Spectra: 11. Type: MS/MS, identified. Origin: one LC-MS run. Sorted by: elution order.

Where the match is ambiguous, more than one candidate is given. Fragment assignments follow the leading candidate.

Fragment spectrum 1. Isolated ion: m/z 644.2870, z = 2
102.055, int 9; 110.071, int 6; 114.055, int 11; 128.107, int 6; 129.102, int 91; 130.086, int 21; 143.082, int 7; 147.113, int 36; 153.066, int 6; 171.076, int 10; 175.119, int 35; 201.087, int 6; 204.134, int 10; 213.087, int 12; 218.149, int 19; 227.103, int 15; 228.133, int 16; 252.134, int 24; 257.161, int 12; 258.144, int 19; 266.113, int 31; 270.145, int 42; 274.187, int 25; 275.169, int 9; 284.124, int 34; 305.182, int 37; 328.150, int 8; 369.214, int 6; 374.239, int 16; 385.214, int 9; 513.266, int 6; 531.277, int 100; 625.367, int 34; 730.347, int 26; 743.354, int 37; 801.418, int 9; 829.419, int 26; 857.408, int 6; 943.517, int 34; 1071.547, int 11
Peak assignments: 147.113 = y1 +K, 204.134 = y2 +G, 305.182 = y3 +T, 531.277 = y5 +PE, 743.354 = y7 +PD, 114.055 = b1 +[Acetyl]-A, 201.087 = b2 +S, 129.102 = y1-H2O, 130.086 = y1-NH3, 513.266 = y5-H2O, 284.124 = b3-H2O, 328.150 = int PET, 102.055 = Imm-E
Best candidate: [Acetyl]-ASTENPDPETGK [almost certain]
Modifications: acetylation on the N-terminus
Residues whose order the peaks leave open: T3-N5, P6-D7, P8-E9

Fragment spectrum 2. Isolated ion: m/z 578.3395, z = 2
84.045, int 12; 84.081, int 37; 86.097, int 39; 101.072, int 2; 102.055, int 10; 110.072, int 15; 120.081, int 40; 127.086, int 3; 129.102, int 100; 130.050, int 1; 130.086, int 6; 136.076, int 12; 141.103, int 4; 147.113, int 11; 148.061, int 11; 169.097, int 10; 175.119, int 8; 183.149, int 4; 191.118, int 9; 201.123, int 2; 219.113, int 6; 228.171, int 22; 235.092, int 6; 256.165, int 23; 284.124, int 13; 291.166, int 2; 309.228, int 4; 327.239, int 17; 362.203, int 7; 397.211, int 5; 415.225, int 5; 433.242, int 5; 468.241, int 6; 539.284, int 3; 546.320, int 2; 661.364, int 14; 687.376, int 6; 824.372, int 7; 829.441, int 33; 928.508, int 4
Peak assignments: 147.113 = y1 +K, 291.166 = y3 +SG, 362.203 = y4 +A, 433.242 = y5 +A, 546.320 = y6 +L, 829.441 = y9 +PAD, 415.225 = y9++, 928.508 = y10 +V, 228.171 = b2 +VK, 327.239 = b3 +V, 129.102 = y1-H2O, 130.086 = y1-NH3, 309.228 = b3-H2O, 256.165 = int LAA, 284.124 = int PAD, 397.211 = int PADL, 539.284 = int PADLAA, 84.081 = Imm-K-NH3, 86.097 = Imm-L/I
Best candidate: VKVPADLAASGK [almost certain]
Modifications: none
Residues whose order the peaks leave open: V1-K2, P4-D6, S10-G11

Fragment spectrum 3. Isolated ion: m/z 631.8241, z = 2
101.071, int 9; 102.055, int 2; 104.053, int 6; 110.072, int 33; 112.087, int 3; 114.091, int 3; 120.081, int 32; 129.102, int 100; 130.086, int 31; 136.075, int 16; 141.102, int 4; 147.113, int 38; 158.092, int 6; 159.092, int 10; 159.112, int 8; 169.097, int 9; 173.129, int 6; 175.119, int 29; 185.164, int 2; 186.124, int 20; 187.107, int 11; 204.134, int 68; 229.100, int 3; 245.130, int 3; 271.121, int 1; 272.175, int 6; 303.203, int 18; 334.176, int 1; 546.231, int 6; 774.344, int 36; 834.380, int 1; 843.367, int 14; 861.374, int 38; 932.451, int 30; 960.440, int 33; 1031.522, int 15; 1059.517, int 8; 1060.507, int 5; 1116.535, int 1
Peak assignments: 147.113 = y1 +K, 204.134 = y2 +G, 303.203 = y3 +V, 546.231 = b4, 774.344 = b6 +ID, 861.374 = b7 +S, 960.440 = b8 +V, 1059.517 = b9 +V, 1116.535 = b10 +G, 129.102 = y1-H2O, 130.086 = y1-NH3, 186.124 = y2-H2O, 187.107 = y2-NH3, 271.121 = b2-NH3, 843.367 = b7-H2O, 932.451 = a8, 1031.522 = a9, 102.055 = Imm-E, 104.053 = Imm-M, 112.087 = Imm-R-NH3
Best candidate: MREEIDSVVGK [almost certain]
Modifications: none
Residues whose order the peaks leave open: M1-E4, I5-D6

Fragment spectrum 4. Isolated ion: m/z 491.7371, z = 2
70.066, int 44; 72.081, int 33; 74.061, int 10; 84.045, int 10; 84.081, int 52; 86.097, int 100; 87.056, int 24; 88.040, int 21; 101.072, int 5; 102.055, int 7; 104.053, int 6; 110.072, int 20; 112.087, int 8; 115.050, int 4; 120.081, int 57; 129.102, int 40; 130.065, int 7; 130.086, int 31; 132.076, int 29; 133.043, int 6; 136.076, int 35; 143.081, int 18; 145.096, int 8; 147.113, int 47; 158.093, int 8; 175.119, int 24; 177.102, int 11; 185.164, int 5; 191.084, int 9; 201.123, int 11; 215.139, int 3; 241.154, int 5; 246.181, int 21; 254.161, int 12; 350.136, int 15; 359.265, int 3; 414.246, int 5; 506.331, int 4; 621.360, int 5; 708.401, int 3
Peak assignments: 147.113 = y1 +K, 246.181 = y2 +V, 359.265 = y3 +L, 506.331 = y4 +F, 621.360 = y5 +D, 129.102 = y1-H2O, 130.086 = y1-NH3, 87.056 = a1, 350.136 = int SDF, 72.081 = Imm-V, 84.081 = Imm-K-NH3, 86.097 = Imm-L/I, 88.040 = Imm-D, 120.081 = Imm-F, 133.043 = Imm-C(cam)
Best candidate: NC[Carbamidomethyl]SDFLVK [almost certain]
Modifications: carbamidomethylation on C2
Residues whose order the peaks leave open: N1-S3

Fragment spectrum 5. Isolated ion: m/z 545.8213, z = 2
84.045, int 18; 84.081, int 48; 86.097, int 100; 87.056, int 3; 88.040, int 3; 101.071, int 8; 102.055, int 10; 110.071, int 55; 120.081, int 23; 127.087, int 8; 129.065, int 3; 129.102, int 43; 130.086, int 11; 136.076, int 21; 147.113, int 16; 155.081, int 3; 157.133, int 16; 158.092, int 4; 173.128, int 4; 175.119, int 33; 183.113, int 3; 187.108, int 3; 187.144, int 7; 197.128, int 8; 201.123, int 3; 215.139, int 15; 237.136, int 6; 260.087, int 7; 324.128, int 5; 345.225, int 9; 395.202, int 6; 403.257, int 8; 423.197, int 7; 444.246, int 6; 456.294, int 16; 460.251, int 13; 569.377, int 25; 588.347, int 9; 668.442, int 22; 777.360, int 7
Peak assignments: 175.119 = y1 +R, 456.294 = y4 +PLA, 569.377 = y5 +L, 668.442 = y6 +V, 403.257 = y7++ +H, 423.197 = b4, 158.092 = y1-NH3, 129.102 = a2, 395.202 = a4, 237.136 = int HV, 324.128 = int GEH, 84.045 = Imm-E-H2O, 86.097 = Imm-L/I, 102.055 = Imm-E, 110.071 = Imm-H
Best candidate: VGEHVLPLAR [almost certain]
Modifications: none
Protein match: LMBR1-like membrane protein (At5g65290, A0A178UC82)
Residues whose order the peaks leave open: V1-E3, P7-A9

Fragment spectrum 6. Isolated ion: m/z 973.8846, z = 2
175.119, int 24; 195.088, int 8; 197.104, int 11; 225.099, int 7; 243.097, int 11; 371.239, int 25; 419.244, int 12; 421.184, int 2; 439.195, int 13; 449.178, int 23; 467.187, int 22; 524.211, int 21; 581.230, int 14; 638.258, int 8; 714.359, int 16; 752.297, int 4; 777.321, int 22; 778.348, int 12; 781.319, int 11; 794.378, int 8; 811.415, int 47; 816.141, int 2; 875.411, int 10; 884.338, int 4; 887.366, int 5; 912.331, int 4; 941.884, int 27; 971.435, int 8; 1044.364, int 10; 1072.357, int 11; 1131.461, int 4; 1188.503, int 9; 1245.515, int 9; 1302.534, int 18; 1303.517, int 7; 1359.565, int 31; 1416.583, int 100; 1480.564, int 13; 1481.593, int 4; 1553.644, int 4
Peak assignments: 175.119 = y1 +R, 419.244 = y3 +LM, 778.348 = y6 +PM[Oxidation]D, 875.411 = y7 +P, 1480.564 = y14, 243.097 = b2 +[Acetyl]-AE, 467.187 = b4 +SH, 524.211 = b5 +G, 581.230 = b6 +G, 638.258 = b7 +G, 752.297 = b9 +GG, 912.331 = b10 +C[Carbamidomethyl], 1072.357 = b11 +C[Carbamidomethyl], 714.359 = y6-CH4SO, 811.415 = y7-CH4SO, 1188.503 = y10-CH4SO, 1245.515 = y11-CH4SO, 1302.534 = y12-CH4SO, 1359.565 = y13-CH4SO, 1416.583 = y14-CH4SO, 1553.644 = y15-CH4SO, 449.178 = b4-H2O, 439.195 = a4, 1044.364 = a11, 941.884 = precursor-CH4SO++
Best candidate: [Acetyl]-AESHGGGGGC[Carbamidomethyl]C[Carbamidomethyl]PPM[Oxidation]DLMR [highly likely]
Modifications: acetylation on the N-terminus, carbamidomethylation on C10, carbamidomethylation on C11 and oxidation on M14
Residues whose order the peaks leave open: A1-E2, S3-H4, P13-D15, L16-M17

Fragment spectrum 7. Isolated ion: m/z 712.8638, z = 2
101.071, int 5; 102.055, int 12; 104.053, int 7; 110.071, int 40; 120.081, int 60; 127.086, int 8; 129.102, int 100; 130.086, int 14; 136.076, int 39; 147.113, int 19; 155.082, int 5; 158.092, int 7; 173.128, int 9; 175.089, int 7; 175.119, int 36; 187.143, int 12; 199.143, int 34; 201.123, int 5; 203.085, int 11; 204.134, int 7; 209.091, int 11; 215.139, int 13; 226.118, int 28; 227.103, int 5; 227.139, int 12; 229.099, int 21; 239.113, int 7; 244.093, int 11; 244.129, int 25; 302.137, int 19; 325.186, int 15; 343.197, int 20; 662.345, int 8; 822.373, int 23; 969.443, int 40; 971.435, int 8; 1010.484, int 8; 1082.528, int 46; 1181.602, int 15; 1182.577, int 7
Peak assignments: 175.119 = y1 +R, 662.345 = y6, 822.373 = y7 +C[Carbamidomethyl], 969.443 = y8 +F, 1082.528 = y9 +L, 1181.602 = y10 +V, 244.129 = b2 +DK, 343.197 = b3 +V, 158.092 = y1-NH3, 226.118 = b2-H2O, 227.103 = b2-NH3, 325.186 = b3-H2O, 102.055 = Imm-E, 120.081 = Imm-F
Best candidate: DKVLFC[Carbamidomethyl]STEIGR [almost certain]
Modifications: carbamidomethylation on C6
Residues whose order the peaks leave open: D1-K2, S7-G11

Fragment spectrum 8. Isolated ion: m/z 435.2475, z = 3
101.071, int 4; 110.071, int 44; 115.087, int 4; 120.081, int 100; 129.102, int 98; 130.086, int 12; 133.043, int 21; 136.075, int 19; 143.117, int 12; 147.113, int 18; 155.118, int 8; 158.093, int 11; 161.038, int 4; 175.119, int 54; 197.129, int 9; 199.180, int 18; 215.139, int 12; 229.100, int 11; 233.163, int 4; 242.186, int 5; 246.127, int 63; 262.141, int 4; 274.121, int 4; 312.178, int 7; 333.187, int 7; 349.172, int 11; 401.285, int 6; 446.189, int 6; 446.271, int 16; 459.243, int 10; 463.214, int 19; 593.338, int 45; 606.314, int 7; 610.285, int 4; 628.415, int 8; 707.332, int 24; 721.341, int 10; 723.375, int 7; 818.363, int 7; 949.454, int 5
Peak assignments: 147.113 = y1 +K, 262.141 = y2 +D, 349.172 = y3 +S, 463.214 = y4 +N, 610.285 = y5 +F, 707.332 = y6 +P, 949.454 = y8 +IE, 129.102 = y1-H2O, 130.086 = y1-NH3, 446.189 = y4-NH3, 818.363 = y7-H2O, 199.180 = a2, 120.081 = Imm-F
Best candidate: ILKIEPFNSDK [almost certain]
Modifications: none
Residues whose order the peaks leave open: I1-K3, I4-E5

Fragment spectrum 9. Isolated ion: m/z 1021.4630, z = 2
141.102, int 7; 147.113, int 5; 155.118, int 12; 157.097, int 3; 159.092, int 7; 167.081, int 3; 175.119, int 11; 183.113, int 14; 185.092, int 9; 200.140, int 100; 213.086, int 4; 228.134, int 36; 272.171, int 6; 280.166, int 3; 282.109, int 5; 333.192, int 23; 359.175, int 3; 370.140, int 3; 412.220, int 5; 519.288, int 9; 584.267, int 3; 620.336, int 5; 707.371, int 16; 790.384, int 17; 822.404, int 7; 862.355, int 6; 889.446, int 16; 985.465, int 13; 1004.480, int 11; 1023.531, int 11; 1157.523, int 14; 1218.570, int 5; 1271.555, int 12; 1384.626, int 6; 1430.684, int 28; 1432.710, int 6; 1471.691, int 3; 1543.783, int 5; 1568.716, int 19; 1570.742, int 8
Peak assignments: 147.113 = y1 +K, 333.192 = y2 +W, 519.288 = y4 +SV, 620.336 = y5 +T, 707.371 = y6 +S, 822.404 = y7 +D, 985.465 = y8 +Y, 1157.523 = y10 +GD, 1271.555 = y11 +N, 1384.626 = y12 +L, 1471.691 = y13 +S, 1568.716 = y14 +P, 228.134 = b2 +NI, 359.175 = b3 +M, 200.140 = a2, 157.097 = int PS-CO, 167.081 = int PS-H2O, 185.092 = int PS, 213.086 = int DP, 412.220 = int PSLN, 584.267 = int PSLNGD, 159.092 = Imm-W
Best candidate: NIMDPSLNGDYDSTSVWK [almost certain]
Modifications: none
Residues whose order the peaks leave open: N1-I2, G9-D10, S15-V16

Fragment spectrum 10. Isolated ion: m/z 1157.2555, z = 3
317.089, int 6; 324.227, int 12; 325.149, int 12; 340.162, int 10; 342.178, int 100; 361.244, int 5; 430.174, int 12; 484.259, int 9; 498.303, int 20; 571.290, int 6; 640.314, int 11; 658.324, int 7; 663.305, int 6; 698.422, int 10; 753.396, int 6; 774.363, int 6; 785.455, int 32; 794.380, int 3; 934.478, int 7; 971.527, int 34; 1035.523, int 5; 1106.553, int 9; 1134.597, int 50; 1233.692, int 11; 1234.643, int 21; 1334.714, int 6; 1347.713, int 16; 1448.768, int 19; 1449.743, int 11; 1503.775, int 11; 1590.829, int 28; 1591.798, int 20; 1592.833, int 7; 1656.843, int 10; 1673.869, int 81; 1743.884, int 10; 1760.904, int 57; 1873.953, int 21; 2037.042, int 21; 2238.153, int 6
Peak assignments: 361.244 = y3 +TIK, 498.303 = y4 +H, 698.422 = y6 +SL, 785.455 = y7 +S, 971.527 = y8 +W, 1134.597 = y9 +Y, 1334.714 = y11 +TV, 1448.768 = y12 +N, 1673.869 = y14 +PQ, 1760.904 = y15 +S, 1873.953 = y16 +L, 2037.042 = y17 +Y, 342.178 = b3 +NNL, 663.305 = b6 +YGT, 1656.843 = y14-NH3, 1743.884 = y15-NH3, 325.149 = b3-NH3, 324.227 = int PLI, 340.162 = int PQN, 484.259 = int PLIC[Carbamidomethyl], 571.290 = int PLIC[Carbamidomethyl]S, 658.324 = int PLIC[Carbamidomethyl]SS
Best candidate: NNLYGTPLIC[Carbamidomethyl]SSIYLSPQNTVYWSSLHTIK [highly likely]
Modifications: carbamidomethylation on C10
Residues whose order the peaks leave open: N1-L3, Y4-T6, P7-I13, P17-Q18, T20-V21, S25-L26, T28-K30

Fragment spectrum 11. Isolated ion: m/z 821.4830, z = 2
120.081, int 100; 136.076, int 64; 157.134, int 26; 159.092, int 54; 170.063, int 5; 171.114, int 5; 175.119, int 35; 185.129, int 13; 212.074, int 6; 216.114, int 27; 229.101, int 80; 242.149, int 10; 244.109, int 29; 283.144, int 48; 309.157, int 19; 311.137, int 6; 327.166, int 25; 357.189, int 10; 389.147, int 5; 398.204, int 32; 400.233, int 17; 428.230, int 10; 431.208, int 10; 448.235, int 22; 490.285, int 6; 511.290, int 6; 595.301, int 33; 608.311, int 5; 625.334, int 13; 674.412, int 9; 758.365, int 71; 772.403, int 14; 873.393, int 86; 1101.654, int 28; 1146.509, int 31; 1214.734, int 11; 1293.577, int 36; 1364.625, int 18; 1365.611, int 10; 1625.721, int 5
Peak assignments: 490.285 = y4, 674.412 = y6 +AL, 1101.654 = y11, 1214.734 = y12 +L, 185.129 = b2 +AI, 242.149 = b3 +G, 428.230 = b4 +W, 157.134 = a2, 400.233 = a4, 159.092 = Imm-W
Best candidate: AIGWLGGSILALETLK [highly likely]
Modifications: none
Residues whose order the peaks leave open: A1-I2, G6-L10, A11-L12, E13-K16

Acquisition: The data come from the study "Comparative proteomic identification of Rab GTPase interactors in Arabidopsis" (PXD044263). The origin of the sample is Arabidopsis thaliana. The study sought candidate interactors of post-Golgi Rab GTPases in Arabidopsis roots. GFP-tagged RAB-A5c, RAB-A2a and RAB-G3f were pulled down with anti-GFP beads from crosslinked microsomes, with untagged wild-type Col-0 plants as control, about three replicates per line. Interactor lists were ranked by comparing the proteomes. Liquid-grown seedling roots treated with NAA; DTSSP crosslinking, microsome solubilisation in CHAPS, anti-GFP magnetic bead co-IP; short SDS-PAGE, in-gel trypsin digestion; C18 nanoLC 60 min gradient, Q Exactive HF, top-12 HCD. Recorded for this sample: strain: Col-0; material: roots; treatment: naphthyl acetic acid; dose: 5 µM; time: 3 days after treatment (17 days growth); medium: 0.3x Murashige and Skoog, 1% sucrose, liquid; extract: anti-GFP co-immunoprecipitation of crosslinked microsomes. The digest was prepared with trypsin.